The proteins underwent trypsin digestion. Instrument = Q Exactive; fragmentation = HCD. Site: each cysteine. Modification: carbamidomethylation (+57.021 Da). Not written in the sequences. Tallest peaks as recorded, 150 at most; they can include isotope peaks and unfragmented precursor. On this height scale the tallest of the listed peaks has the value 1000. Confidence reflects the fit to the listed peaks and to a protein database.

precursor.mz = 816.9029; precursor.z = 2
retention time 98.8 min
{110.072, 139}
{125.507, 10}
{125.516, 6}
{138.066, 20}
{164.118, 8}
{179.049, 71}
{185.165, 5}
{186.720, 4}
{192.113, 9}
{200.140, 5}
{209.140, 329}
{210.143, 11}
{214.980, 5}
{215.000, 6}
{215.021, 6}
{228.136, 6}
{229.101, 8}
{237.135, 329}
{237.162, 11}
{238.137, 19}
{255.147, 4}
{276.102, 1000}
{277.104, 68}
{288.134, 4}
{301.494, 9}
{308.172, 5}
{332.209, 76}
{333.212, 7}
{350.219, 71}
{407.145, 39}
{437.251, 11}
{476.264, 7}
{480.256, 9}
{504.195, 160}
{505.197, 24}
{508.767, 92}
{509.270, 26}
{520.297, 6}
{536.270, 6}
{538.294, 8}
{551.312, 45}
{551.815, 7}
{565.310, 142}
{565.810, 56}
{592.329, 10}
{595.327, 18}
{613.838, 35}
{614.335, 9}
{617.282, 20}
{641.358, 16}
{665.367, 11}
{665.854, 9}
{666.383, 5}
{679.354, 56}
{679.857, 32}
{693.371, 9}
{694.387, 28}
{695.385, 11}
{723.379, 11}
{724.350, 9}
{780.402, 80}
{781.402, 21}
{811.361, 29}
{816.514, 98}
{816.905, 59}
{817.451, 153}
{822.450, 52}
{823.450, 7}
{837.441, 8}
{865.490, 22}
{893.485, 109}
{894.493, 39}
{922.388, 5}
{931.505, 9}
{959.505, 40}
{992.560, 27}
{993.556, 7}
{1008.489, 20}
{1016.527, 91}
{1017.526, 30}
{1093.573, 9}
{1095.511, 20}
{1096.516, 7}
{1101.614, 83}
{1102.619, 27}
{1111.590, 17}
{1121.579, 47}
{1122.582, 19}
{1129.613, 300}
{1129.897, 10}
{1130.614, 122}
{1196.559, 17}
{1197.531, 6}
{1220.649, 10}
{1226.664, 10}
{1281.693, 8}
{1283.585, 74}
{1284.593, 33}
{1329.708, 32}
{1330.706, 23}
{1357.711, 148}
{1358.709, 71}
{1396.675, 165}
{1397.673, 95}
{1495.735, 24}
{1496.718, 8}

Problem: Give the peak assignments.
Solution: 179.049 y1 +C, 276.102 y2 +P, 407.145 y3 +M, 504.195 y4 +P, 617.282 y5 +I, 811.361 y7 +HG, 1095.511 y10 +GVQ, 1196.559 y11 +T, 1283.585 y12 +S, 1396.675 y13 +I, 1495.735 y14 +V, 237.135 b2 +HV, 350.219 b3 +I, 437.251 b4 +S, 538.294 b5 +T, 595.327 b6 +G, 694.387 b7 +V, 822.450 b8 +Q, 959.505 b9 +H, 480.256 b9++, 1016.527 b10 +G, 508.767 b10++, 1129.613 b11 +I, 565.310 b11++, 1226.664 b12 +P, 613.838 b12++, 1357.711 b13 +M, 679.354 b13++, 922.388 y8-NH3, 332.209 b3-H2O, 1111.590 b11-H2O, 209.140 a2, 1101.614 a11, 1329.708 a13, 816.905 prec++, 200.140 VQ-CO internal, 228.136 VQ internal, 229.101 PM internal, 308.172 HGI internal, 110.072 imm. H, 210.143 a2 isotope, 238.137 b2 isotope, 277.104 y2 isotope, 333.212 b3-H2O isotope, 505.197 y4 isotope, 509.270 b10++ isotope, 565.810 b11++ isotope, 614.335 b12++ isotope, 679.857 b13++ isotope, 695.385 b7 isotope, 823.450 b8 isotope, 1017.526 b10 isotope, 1096.516 y10 isotope, 1102.619 a11 isotope, 1130.614 b11 isotope, 1284.593 y12 isotope, 1330.706 a13 isotope, 1358.709 b13 isotope, 1397.673 y13 isotope

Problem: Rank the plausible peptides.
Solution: HVISTGVQHGIPMPC [99%]